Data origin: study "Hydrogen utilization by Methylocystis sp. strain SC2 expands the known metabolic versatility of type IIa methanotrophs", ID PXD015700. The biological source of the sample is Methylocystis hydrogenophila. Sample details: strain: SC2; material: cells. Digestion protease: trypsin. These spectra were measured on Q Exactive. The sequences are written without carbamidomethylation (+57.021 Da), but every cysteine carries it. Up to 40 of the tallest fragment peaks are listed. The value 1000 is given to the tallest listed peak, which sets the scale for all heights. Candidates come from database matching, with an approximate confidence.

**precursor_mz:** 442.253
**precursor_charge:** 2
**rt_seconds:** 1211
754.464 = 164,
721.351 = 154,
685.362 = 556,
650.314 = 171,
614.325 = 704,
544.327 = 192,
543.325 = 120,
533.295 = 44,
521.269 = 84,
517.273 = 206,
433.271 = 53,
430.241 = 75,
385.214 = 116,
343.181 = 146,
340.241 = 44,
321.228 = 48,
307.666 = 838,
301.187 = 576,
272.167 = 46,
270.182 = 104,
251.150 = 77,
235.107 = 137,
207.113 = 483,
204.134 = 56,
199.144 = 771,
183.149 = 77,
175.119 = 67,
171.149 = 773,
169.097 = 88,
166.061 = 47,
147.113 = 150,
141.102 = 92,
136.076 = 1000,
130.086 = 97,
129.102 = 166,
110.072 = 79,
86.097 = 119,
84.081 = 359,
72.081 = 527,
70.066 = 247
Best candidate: VVAPSSPAR
Conf.: confident, 99%
Other candidates: n/a
Modifications: none
Chemical formula: C38H66N12O12
Bonds covered: 5 of 8
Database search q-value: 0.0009
Observed mass: 882.491 Da
Peak identities: {"70.066": "immonium P", "72.081": "immonium V", "141.102": "AP-CO internal", "169.097": "AP internal", "171.149": "a2", "175.119": "y1", "199.144": "b2", "207.113": "y4-NH3^2", "270.182": "b3", "307.666": "y6^2", "343.181": "y7^2", "430.241": "y4", "517.273": "y5", "614.325": "y6", "685.362": "y7"}
Probable second peptide in the scan: YAEGYPGK [z=2] - y1 147.113, y2 204.134, b2 235.107, y3 301.187, y5 521.269, y6 650.314, y7 721.351